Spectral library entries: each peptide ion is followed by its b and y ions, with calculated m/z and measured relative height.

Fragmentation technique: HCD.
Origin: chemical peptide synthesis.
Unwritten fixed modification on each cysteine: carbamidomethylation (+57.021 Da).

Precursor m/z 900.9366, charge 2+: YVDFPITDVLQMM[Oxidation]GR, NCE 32
175.119 120 y1
232.140 40 y2
263.139 330 b2
378.166 999 b3
379.176 120 y3
510.216 50 y4
525.234 50 b4
622.287 40 b5
638.275 140 y5
638.823 220 y11²⁺
712.357 40 y12²⁺
751.359 160 y6
850.427 190 y7
965.454 190 y8
1066.502 430 y9
1179.586 170 y10
1276.639 829 y11
1423.707 50 y12

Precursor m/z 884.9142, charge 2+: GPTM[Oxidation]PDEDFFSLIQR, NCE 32
155.081 80 b2
175.119 60 y1
256.129 240 b3
303.178 70 y2
403.165 170 b4
416.262 70 y3
529.346 40 y4
615.244 10 b6
616.378 120 y5
683.836 90 y11²⁺
757.353 50 y12²⁺
763.446 100 y6
856.403 20 y14²⁺
910.515 190 y7
1025.542 130 y8
1154.584 140 y9
1269.611 80 y10
1366.664 999 y11
1513.699 20 y12
1614.747 20 y13

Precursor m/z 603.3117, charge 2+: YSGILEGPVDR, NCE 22
175.119 37 y1
251.103 185 b2
290.146 19 y2
308.124 148 b3
393.211 481 y7²⁺
421.208 314 b4
478.264 55 y9²⁺
486.267 130 y4
521.780 55 y10²⁺
534.292 148 b5
543.289 611 y5
663.335 166 b6
672.331 611 y6
720.356 37 b7
785.415 999 y7
898.499 55 y8
955.521 314 y9
1042.553 92 y10

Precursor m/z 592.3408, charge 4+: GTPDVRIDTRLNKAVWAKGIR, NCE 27
159.076 59 b2
345.224 59 y3
365.722 59 y6²⁺
473.319 59 y4
504.976 999 y13³⁺
544.357 88 y5
666.069 59 y17³⁺
730.436 59 y6
736.762 235 y19³⁺
818.960 29 b15²⁺
854.437 235 b8

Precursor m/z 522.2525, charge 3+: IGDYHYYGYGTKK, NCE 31
147.113 50 y1
171.113 30 b2
275.208 30 y2
293.635 10 b5²⁺
376.255 10 y3
433.277 40 y4
558.777 140 y9²⁺
586.262 20 b5
596.340 20 y5
640.309 200 y10²⁺
653.362 100 y6
697.822 100 y11²⁺
726.333 999 y12²⁺
749.325 10 b6
816.425 140 y7
979.488 170 y8
1116.547 20 y9

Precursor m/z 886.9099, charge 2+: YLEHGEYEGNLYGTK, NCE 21
147.113 70 y1
248.160 70 y2
305.182 260 y3
468.245 170 y4
543.256 340 b4
587.275 60 y10²⁺
600.278 90 b5
684.315 999 y12²⁺
729.320 210 b6
748.836 669 y13²⁺
752.394 230 y7
805.378 110 y14²⁺
813.857 100 b14²⁺
881.436 140 y8
892.384 90 b7
1021.426 210 b8
1044.500 230 y9
1173.542 100 y10
1230.564 569 y11
1305.575 130 b11
1367.623 90 y12
1468.638 160 b12
1496.665 70 y13
1525.659 80 b13
1626.707 60 b14

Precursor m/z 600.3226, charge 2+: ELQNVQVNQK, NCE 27
147.113 120 y1
243.134 140 b2
275.171 120 y2
358.208 20 y6²⁺
371.193 130 b3
389.214 699 y3
479.259 270 y8²⁺
485.235 80 b4
488.283 519 y4
535.801 50 y9²⁺
584.304 150 b5
616.341 999 y5
712.362 20 b6
715.410 380 y6
811.431 40 b7
829.453 799 y7
957.511 320 y8
1053.532 20 b9

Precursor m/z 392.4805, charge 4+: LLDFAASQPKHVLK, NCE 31
147.113 509 y1
227.175 380 b2
248.666 10 y4²⁺
260.197 400 y2
312.859 10 y8³⁺
342.202 659 b3
359.265 120 y3
361.240 240 y6²⁺
409.240 20 y11³⁺
425.269 20 y7²⁺
468.785 340 y8²⁺
489.271 90 b4
496.324 290 y4
504.303 629 y9²⁺
539.822 699 y10²⁺
560.308 110 b5
613.356 140 y11²⁺
624.419 80 y5
631.345 120 b6
670.870 80 y12²⁺
721.472 999 y6
936.562 120 y8
1007.600 50 y9
1078.637 20 y10

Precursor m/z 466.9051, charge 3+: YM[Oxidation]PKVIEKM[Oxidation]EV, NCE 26
118.086 40 y1
311.106 180 b2
318.165 20 b5²⁺
374.707 30 b6²⁺
382.697 20 y6²⁺
394.164 30 y3
496.278 40 y8²⁺
522.259 50 y4
544.805 999 y9²⁺
618.322 200 y10²⁺
635.322 60 b5
641.315 60 b10²⁺
651.302 140 y5
764.386 90 y6
863.454 80 y7
991.549 10 y8
1005.544 20 b8

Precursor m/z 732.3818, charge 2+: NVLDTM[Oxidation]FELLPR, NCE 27
175.119 160 y1
214.119 869 b2
272.172 849 y2
327.203 310 b3
385.256 380 y3
442.230 50 b4
498.340 180 y4
511.771 110 y8²⁺
625.826 170 y10²⁺
627.382 190 y5
774.451 300 y6
921.486 250 y7
1022.534 320 y8
1079.508 40 b9
1137.561 809 y9
1250.645 999 y10

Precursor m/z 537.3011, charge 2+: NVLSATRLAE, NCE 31
148.060 40 y1
214.119 519 b2
219.098 30 y2
327.203 140 b3
371.714 10 b7²⁺
414.235 10 b4
485.272 40 b5
488.283 30 y4
589.330 100 y5
660.367 160 y6
742.421 20 b7
747.400 709 y7
855.505 20 b8
860.484 999 y8
926.542 20 b9

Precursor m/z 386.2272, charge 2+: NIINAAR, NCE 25
175.119 30 y1
228.134 170 b2
246.156 10 y2
272.664 10 y5²⁺
317.193 30 y3
341.218 20 b3
431.236 280 y4
544.320 999 y5
657.404 20 y6

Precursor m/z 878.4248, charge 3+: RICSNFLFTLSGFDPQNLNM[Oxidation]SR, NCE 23
175.119 80 y1
409.186 70 y3
446.229 100 b7²⁺
488.237 879 y8²⁺
519.763 90 b8²⁺
523.229 310 y4
545.751 170 y9²⁺
570.287 400 b9²⁺
619.285 90 y10²⁺
626.829 140 b10²⁺
636.313 160 y5
647.796 70 y11²⁺
670.345 230 b11²⁺
691.312 160 y12²⁺
747.854 90 y13²⁺
750.356 180 y6
778.366 210 b6
798.378 50 y14²⁺
829.903 80 b14²⁺
891.451 360 b7
975.468 999 y8
1038.519 460 b8
1056.023 160 b18²⁺
1090.495 659 y9
1139.567 320 b9
1237.563 180 y10
1252.651 230 b10
1294.584 340 y11
1339.683 130 b11
1381.616 420 y12
1396.704 120 b12
1494.701 70 y13
1543.773 60 b13
1658.800 310 b14

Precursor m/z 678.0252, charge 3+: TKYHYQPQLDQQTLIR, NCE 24
175.119 182 y1
411.201 91 b6²⁺
459.727 91 b7²⁺
502.335 182 y4
523.756 545 b8²⁺
530.272 91 b4
580.298 454 b9²⁺
606.341 999 y10²⁺
630.393 272 y5
637.812 272 b10²⁺
693.336 182 b5
701.841 182 b11²⁺
758.452 272 y6
765.870 91 b12²⁺
821.394 454 b6
873.479 545 y7
901.963 182 y14²⁺
986.563 363 y8
1046.505 91 b8
1211.674 91 y10